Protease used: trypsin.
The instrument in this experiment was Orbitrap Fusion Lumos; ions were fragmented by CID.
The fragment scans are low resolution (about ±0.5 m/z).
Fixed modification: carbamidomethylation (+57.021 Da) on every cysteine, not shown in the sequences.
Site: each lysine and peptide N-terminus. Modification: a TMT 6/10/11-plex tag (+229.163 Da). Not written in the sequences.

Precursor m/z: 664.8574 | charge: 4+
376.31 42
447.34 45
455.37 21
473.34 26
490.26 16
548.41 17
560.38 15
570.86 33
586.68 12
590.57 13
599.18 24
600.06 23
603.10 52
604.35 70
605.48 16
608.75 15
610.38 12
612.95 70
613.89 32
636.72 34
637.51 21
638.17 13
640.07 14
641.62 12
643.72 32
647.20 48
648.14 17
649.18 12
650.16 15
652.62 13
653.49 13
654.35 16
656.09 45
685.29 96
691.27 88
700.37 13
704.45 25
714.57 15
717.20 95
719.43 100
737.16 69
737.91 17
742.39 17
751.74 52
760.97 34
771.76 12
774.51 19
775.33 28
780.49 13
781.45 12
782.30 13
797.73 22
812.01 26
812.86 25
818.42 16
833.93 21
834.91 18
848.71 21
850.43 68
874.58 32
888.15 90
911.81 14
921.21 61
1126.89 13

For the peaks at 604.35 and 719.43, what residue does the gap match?
A residue mass of 115.03, that of aspartate (D), matches the observed gap of 115.08.

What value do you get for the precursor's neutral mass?
It comes to 2655.400 Da, via (m/z − 1.00728) × 4.

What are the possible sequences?
1. RIPLAEWESRIEEVDAQMVR (0.98)

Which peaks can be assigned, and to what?
b(6)++	455.37
b(7)++	548.41
b(12)+++	570.86
y(5)	604.35
y(5) M+1	605.48
b(8)++	612.95
y(16)+++	650.16
b(15)+++	685.29
y(12)++	717.20
y(6)	719.43
b(5)	780.49
y(7)	818.42
y(14)++	874.58
b(17)++	1126.89

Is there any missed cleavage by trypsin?
Missed cleavages: 2; C-terminal to R1 and R10.

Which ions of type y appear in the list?
y5, y6, y7, y12, y14 and y16.

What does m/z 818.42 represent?
It is y(7) at m/z 818.42: the last 7 residues (VDAQMVR), charge 1+.